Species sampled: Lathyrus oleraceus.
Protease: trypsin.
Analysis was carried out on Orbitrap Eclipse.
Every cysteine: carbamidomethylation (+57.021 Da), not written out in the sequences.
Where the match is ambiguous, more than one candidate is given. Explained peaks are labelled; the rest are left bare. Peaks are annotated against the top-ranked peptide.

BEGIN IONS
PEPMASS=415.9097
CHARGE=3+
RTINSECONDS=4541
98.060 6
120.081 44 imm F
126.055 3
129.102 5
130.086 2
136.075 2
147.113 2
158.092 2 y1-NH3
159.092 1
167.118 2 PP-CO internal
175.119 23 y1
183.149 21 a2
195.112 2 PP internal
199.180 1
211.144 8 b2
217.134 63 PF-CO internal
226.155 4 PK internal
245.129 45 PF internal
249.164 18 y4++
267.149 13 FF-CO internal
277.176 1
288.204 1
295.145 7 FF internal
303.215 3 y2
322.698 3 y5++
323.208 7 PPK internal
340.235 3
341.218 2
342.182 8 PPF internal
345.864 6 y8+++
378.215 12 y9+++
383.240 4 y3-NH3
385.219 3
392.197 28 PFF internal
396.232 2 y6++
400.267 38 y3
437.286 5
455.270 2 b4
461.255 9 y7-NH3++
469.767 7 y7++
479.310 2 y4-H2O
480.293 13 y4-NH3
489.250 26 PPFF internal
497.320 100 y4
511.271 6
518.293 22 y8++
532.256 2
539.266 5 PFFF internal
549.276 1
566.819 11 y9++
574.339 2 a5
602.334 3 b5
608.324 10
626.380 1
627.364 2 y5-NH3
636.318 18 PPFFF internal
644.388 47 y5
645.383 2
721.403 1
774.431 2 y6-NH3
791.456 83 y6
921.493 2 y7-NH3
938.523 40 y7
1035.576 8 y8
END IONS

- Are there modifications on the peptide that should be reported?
  No, there is none to report.

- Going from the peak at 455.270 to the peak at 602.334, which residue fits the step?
  A gap of 147.064 fits phenylalanine (F), residue mass 147.068.

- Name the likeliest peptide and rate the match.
  LPPFFFPPKR [0.99]